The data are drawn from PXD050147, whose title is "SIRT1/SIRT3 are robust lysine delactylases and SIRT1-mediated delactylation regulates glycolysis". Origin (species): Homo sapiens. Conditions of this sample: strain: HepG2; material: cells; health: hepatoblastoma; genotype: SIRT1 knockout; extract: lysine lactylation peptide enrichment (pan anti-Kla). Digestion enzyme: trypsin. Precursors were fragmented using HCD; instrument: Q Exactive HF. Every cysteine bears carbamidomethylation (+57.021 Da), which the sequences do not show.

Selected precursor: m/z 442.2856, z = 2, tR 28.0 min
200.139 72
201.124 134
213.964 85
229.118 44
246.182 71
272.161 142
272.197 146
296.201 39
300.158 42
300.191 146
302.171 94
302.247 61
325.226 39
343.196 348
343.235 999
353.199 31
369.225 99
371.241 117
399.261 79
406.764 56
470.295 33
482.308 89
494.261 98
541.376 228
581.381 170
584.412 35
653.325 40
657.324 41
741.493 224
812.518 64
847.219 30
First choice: AAK[Lactyl]VVPVK
Chance of being right: 0.75
Peak labels: 246.182 y2; 272.161 internal AK[Lactyl]; 272.197 internal K[Lactyl]V-CO; 300.191 internal K[Lactyl]V; 343.196 b3; 343.235 y3; 369.225 b7++; 371.241 y6++; 399.261 internal K[Lactyl]VV; 406.764 y7++; 470.295 internal AK[Lactyl]VV; 541.376 y5; 741.493 y6; 812.518 y7